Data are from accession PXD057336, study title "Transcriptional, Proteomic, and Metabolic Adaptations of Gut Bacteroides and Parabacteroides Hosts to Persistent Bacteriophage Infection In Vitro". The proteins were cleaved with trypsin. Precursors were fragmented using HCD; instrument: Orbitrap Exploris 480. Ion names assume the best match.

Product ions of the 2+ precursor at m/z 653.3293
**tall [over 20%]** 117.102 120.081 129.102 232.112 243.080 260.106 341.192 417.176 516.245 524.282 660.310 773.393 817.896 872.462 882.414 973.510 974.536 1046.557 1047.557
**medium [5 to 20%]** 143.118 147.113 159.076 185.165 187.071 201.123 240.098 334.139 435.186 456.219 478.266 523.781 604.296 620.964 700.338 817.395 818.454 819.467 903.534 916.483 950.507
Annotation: 147.113 (y1), 818.454 (y8), 1046.557 (y10), 523.781 (y10++), 260.106 (b2), 129.102 (y1-H2O), 232.112 (a2)
Peptide matches:
  VC(+57.02)PMDLTAALSK	90%
PTMs: carbamidomethylation on C2
Calculated mass: 1304.6468 Da
Matched intensity: 17%
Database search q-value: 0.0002
Measured neutral mass: 1304.644 Da
Stretches of unproven order: V1-C2, P3-M4, D5-S11